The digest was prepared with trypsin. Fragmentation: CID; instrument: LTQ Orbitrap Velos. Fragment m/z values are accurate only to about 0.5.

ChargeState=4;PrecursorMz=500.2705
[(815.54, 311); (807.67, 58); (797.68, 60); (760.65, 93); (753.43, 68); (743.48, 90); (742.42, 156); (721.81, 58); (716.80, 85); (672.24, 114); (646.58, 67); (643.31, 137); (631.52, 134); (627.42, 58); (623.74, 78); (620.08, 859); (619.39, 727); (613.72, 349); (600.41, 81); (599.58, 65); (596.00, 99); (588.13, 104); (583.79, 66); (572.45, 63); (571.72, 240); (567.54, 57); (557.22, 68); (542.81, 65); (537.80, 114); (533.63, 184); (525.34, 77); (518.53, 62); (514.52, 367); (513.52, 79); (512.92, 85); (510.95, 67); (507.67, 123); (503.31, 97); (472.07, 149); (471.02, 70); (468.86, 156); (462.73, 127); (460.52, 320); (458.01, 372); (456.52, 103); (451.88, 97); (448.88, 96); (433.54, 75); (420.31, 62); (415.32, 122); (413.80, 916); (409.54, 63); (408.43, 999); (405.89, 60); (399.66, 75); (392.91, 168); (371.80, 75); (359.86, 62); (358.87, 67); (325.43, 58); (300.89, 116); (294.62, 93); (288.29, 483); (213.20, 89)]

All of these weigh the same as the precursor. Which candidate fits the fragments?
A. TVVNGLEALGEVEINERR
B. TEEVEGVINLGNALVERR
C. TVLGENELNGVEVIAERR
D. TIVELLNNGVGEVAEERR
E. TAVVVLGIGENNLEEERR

The answer is B. b and y ions that find a matching peak: 9 for A, 13 for B, 8 for C, 3 for D and 7 for E.

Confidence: confident, 99%
Assignments: y8²⁺ (458.01) | y9²⁺ (514.52) | b10²⁺ (542.81) | y10²⁺ or b11²⁺ (571.72) | b5 (588.13) | y5 (672.24)